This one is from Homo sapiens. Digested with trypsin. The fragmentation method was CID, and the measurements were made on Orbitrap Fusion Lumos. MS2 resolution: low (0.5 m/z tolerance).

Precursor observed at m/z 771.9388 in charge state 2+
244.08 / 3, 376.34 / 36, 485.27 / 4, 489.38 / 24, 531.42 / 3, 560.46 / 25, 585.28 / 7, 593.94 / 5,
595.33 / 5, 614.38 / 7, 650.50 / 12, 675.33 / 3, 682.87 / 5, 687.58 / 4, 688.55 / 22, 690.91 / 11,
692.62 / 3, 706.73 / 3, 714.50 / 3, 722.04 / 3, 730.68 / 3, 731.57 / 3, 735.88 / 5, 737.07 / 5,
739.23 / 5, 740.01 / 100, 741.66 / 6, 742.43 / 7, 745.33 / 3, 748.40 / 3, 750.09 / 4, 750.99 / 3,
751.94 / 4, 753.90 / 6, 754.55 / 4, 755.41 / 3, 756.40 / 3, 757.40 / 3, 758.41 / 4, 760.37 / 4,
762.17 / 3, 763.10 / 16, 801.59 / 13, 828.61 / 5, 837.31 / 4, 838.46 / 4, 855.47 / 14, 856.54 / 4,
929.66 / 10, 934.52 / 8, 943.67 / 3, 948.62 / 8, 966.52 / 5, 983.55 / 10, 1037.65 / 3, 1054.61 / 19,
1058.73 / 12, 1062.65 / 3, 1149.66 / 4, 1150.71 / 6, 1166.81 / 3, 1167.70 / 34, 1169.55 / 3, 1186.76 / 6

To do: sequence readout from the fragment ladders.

In neutral form, the 2+ precursor at m/z 771.9388 has a mass of 1541.863 Da.

Reading the y ions from the C-terminus, with water plus a proton (19.018) as the start:
y1 376.34: +357.32 = K(+229.16)
y2 489.38: +113.04 = L/I
y3 560.46: +71.08 = A
y4 688.55: +128.09 = Q
y5 801.59: +113.04 = L/I
y6 929.66: +128.07 = Q
y7 1058.73: +129.07 = E
y8 1186.76: +128.03 = Q
Remainder from the last y ion to MH+: 356.11 = a stretch of undetermined residues

Series: b; read from: N-terminus; start: a proton (1.007):
b2 244.08: +243.07 = possibly D + Q, or E + N, or G + W, or R + S
b4 485.27: +241.19 = possibly L/I + Q
b5 614.38: +129.11 = E
b6 742.43: +128.05 = Q
b7 855.47: +113.04 = L/I
b8 983.55: +128.08 = Q
b9 1054.61: +71.06 = A
b10 1167.70: +113.09 = L/I
Subtract the last b ion from the whole peptide (MH+, less water): 357.16 = K(+229.16)

Given the precursor mass, the b ion at 244.08 and the y ion at 1186.76 break bonds that are 113.04 apart: L/I

From these steps alone: <243.07>LQEQLQALK(+229.16). Read L as L or I.

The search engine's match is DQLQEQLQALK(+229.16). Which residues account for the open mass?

243.07 = DQ (calculated 243.086)
Total: 1541.862 Da calculated, 1541.863 Da from the precursor.

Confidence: very strong
Marked peaks:
* 376.34 = y1
* 489.38 = y2
* 560.46 = y3
* 688.55 = y4
* 801.59 = y5
* 929.66 = y6
* 1058.73 = y7
* 1186.76 = y8
* 593.94 = y8 2+
* 650.50 = y9 2+
* 244.08 = b2
* 485.27 = b4
* 614.38 = b5
* 742.43 = b6
* 855.47 = b7
* 983.55 = b8
* 1054.61 = b9
* 1167.70 = b10
* 966.52 = b8-NH3
* 1037.65 = b9-NH3
* 1149.66 = b10-H2O
* 1150.71 = b10-NH3
* 763.10 = precursor-H2O 2+
* 856.54 = b7 M+1